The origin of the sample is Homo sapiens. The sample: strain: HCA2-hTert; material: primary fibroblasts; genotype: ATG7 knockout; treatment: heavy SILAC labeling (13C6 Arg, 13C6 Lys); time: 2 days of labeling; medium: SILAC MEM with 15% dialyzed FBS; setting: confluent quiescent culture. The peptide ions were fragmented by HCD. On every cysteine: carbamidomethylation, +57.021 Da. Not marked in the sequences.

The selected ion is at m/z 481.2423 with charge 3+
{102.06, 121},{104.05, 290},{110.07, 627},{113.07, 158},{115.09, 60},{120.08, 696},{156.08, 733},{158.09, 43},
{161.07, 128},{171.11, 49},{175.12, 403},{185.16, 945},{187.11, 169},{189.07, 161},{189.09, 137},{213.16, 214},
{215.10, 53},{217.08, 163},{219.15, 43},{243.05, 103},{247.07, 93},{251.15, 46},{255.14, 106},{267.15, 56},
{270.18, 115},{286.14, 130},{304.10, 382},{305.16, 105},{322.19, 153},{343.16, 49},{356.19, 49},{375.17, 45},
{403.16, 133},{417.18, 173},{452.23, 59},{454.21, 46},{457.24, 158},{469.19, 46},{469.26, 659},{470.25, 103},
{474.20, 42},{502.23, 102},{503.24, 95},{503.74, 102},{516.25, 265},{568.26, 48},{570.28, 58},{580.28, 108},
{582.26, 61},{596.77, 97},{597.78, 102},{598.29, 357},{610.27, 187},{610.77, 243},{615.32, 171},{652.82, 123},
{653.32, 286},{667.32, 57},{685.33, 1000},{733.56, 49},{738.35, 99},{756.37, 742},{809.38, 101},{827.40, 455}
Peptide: VIGMDVAASEFFR [almost certain, 99%]
Modifications: none; Elemental formula: C65H100N16O19S; Calculated mass: 1440.7071 Da; Precursor error: -1.4 ppm; Residues whose order the peaks leave open: V1-I2, M4-D5
Assignments:
102.06: immonium E
104.05: immonium M
120.08: immonium F
158.09: y1-NH3
161.07: internal GM-CO
171.11: internal IG
175.12: y1
185.16: a2
187.11: internal DV-CO
189.07: internal GM
189.09: internal SE-CO
213.16: b2
215.10: internal DV
217.08: internal SE
247.07: internal MD
270.18: b3
286.14: internal DVA
304.10: internal GMD
305.16: y2-NH3
322.19: y2
403.16: internal GMDV
417.18: internal IGMD
452.23: y3-NH3
469.26: y3
516.25: b5
580.28: y4-H2O
598.29: y4
615.32: b6
667.32: y5-H2O
685.33: y5
738.35: y6-H2O
756.37: y6
827.40: y7